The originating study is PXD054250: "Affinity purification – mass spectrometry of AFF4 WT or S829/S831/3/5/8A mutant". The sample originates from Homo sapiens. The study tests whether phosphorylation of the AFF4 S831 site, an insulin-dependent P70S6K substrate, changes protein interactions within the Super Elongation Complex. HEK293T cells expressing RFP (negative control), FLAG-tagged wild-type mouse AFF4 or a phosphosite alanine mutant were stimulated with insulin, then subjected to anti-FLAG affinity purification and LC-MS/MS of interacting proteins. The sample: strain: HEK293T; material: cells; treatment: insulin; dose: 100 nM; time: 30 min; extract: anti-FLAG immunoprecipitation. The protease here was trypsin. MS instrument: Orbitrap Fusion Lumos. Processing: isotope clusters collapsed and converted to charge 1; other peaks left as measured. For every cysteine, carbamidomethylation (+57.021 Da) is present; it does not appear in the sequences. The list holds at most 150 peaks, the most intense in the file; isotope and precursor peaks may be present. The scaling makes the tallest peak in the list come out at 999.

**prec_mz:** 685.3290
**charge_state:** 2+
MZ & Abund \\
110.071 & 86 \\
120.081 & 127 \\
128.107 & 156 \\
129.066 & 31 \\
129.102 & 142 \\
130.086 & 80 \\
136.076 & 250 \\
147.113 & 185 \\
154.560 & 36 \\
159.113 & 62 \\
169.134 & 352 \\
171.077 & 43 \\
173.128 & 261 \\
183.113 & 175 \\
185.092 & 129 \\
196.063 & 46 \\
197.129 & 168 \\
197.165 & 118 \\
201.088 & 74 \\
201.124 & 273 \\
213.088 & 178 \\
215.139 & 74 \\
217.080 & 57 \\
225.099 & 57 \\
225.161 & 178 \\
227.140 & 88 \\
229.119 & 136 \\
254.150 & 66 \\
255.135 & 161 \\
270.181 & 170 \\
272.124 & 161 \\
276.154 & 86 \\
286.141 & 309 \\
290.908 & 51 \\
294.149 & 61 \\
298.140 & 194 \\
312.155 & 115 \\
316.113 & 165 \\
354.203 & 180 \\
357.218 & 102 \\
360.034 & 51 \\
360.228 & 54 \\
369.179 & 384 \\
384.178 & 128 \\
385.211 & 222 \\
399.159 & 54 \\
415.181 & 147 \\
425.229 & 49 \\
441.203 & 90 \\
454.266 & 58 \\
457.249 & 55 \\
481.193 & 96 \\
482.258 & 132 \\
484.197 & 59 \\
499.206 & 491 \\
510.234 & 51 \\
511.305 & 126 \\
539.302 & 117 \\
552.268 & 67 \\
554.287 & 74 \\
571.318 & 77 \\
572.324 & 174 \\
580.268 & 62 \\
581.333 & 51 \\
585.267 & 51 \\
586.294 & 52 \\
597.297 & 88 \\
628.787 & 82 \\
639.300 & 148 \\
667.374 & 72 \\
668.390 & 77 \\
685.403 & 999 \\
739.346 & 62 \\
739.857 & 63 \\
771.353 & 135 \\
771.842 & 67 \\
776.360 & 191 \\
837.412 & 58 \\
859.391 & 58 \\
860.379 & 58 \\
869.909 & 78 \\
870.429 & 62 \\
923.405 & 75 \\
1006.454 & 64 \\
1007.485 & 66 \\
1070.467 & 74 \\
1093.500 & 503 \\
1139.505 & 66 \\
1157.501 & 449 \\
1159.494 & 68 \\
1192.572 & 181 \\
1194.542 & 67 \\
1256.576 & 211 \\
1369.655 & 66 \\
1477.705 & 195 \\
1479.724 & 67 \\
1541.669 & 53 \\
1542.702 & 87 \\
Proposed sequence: IVSFM[Oxidation]HSFEEK
Match probability: 99%
Mods: oxidation on M5; Formula: C62H92N14O19S; Calculated mass: 1368.6384 Da; Backbone bonds with an ion: 9 of 10; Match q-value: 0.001; Protein match: FAS-associated factor 2 (FAF2, Q96CS3); Residues: 136-146; Species: Homo sapiens; Specificity: one end was not made by the enzyme; Order not fixed by the main ion series: F8-E9
Peak identities: 147.113 -> y_1 +K | 276.154 -> y_2 +E | 552.268 -> y_4 +FE | 639.300 -> y_5 +S | 776.360 -> y_6 +H | 923.405 -> y_7 +M[Oxidation] | 1070.467 -> y_8 +F | 1157.501 -> y_9 +S | 1256.576 -> y_10 +V | 628.787 -> y_10(2+) | 129.102 -> y_1-H2O | 130.086 -> y_1-NH3 | 1093.500 -> y_9-CH4SO | 1192.572 -> y_10-CH4SO | 1369.655 -> prec | 110.071 -> H immonium | 120.081 -> F immonium